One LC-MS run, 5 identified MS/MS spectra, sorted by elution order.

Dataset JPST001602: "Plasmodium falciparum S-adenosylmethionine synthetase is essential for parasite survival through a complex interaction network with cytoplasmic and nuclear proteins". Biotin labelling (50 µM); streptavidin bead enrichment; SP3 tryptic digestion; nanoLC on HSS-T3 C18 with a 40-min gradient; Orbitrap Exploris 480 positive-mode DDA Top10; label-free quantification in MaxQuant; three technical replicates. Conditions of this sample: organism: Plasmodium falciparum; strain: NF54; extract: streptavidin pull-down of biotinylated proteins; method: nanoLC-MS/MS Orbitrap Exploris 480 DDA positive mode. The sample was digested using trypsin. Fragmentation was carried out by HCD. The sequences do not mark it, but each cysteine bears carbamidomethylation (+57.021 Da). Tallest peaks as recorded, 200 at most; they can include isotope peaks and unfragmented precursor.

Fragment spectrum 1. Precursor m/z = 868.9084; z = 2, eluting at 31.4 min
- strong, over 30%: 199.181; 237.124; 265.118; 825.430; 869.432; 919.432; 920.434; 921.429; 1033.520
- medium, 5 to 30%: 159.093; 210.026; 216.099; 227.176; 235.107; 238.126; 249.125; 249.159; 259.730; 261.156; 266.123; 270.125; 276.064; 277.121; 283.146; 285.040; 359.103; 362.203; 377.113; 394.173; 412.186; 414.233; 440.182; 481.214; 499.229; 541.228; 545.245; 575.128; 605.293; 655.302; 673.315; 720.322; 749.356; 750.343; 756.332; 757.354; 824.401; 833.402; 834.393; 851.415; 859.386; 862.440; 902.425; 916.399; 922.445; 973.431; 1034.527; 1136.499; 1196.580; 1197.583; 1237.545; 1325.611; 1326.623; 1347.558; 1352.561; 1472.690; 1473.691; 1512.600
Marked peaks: [(261.16, "y2"), (362.20, "y3"), (605.29, "y5"), (720.32, "y6"), (833.40, "y7"), (920.43, "y8"), (1033.52, "y9"), (1196.58, "y10"), (1325.61, "y11"), (1472.69, "y12"), (265.12, "b2"), (412.19, "b3"), (541.23, "b4"), (902.43, "y8-18"), (394.17, "b3-18"), (237.12, "a2"), (216.10, "int. TN"), (249.13, "int. FE-28"), (277.12, "int. FE"), (440.18, "int. YFE"), (238.13, "a2 isotope"), (266.12, "b2 isotope"), (921.43, "y8 isotope"), (1034.53, "y9 isotope"), (1197.58, "y10 isotope"), (1326.62, "y11 isotope"), (1473.69, "y12 isotope")]
Best hit: TYFEYISIDNETNK
Match confidence: 99%
Theoretical neutral mass: 1735.7941 Da; Precursor mass error: +4.7 ppm; Bonds covered: 10 of 13

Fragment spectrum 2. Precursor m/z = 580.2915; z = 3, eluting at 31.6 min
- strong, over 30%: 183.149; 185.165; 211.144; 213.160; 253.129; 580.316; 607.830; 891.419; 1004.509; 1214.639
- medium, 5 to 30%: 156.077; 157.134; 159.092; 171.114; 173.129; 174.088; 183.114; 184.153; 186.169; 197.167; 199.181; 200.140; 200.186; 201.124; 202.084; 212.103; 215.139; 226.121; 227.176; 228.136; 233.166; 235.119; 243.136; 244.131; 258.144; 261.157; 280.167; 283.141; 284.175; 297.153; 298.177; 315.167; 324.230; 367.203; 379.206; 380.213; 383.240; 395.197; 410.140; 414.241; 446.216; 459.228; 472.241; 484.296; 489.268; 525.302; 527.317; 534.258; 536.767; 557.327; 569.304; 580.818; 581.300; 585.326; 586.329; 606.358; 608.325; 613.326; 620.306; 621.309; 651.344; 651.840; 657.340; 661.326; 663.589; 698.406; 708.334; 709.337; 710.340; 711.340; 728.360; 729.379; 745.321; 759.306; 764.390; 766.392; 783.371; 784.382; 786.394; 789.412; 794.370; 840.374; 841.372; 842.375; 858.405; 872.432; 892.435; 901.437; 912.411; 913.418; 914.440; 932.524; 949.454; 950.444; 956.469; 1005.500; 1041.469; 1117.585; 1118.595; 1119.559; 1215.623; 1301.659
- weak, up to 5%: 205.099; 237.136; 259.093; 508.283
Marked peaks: [(261.16, "y2"), (489.27, "y4"), (620.31, "y5"), (783.37, "y6"), (912.41, "y7"), (1041.47, "y8"), (258.14, "b2"), (472.24, "b4"), (585.33, "b5"), (698.41, "b6"), (1119.56, "b9"), (244.13, "y2-17"), (557.33, "a5"), (586.33, "b5 isotope"), (621.31, "y5 isotope"), (913.42, "y7 isotope")]
Best hit: KEDVIIEEYMDINK
Match confidence: 90%
Theoretical neutral mass: 1737.8495 Da; Precursor mass error: +1.8 ppm; Bonds covered: 9 of 13

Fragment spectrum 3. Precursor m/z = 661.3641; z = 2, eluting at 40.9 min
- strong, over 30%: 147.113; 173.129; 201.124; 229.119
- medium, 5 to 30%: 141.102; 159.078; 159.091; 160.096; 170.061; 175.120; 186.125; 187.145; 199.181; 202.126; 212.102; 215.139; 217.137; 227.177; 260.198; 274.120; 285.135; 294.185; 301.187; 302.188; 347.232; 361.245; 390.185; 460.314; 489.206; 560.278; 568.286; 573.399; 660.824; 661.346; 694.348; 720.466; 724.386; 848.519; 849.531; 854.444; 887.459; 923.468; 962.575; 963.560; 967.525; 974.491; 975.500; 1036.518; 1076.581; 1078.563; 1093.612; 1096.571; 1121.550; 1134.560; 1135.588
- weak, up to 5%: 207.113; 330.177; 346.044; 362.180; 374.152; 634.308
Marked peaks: [(147.11, "y1"), (260.20, "y2"), (361.25, "y3"), (460.31, "y4"), (573.40, "y5"), (720.47, "y6"), (848.52, "y7"), (962.58, "y8"), (1093.61, "y9"), (229.12, "b2"), (1076.58, "y9-17"), (201.12, "a2"), (374.15, "int. MNQ"), (202.13, "a2 isotope")]
Best hit: DLMNQFLVTIK
Match confidence: 99%
Theoretical neutral mass: 1320.7112 Da; Precursor mass error: +1.9 ppm; Bonds covered: 9 of 10

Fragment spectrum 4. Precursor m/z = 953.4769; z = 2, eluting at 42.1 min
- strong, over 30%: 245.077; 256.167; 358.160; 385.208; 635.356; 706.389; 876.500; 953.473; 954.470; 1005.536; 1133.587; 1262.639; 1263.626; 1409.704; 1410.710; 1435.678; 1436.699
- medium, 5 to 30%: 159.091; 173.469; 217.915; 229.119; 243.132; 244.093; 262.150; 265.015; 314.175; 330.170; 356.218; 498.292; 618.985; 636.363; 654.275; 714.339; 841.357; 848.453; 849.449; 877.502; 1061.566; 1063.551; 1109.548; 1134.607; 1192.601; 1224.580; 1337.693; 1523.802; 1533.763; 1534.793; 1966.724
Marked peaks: [(848.45, "y7"), (1061.57, "y9"), (1192.60, "y10"), (1435.68, "y12"), (245.08, "b2"), (358.16, "b3"), (714.34, "b6"), (330.17, "a3"), (953.47, "prec(2+)"), (849.45, "y7 isotope")]
Best hit: EDIINEMNVCIESIVK
Match confidence: 90%
Theoretical neutral mass: 1904.9224 Da; Precursor mass error: +8.9 ppm; Bonds covered: 6 of 15
Probably mixed in: AALELFEQEGLAPYLSR [z=2] - b3 256.17, y2 262.15, b4 385.21, b5 498.29, y6 706.39, y9 1005.54, y10 1133.59, y11 1262.64, y12 1409.70

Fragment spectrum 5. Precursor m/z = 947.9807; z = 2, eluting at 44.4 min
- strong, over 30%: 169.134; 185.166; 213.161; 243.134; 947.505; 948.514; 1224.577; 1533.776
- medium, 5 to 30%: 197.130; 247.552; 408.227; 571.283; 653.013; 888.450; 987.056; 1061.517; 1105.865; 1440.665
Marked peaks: [(408.23, "y3"), (571.28, "y4"), (1061.52, "y8"), (1224.58, "y9"), (1440.67, "y11"), (213.16, "b2"), (185.17, "a2"), (243.13, "int. LE")]
Best hit: LVLEDTYEFLTYFNK
Match confidence: 90%
Theoretical neutral mass: 1893.9400 Da; Precursor mass error: +3.6 ppm; Bonds covered: 6 of 14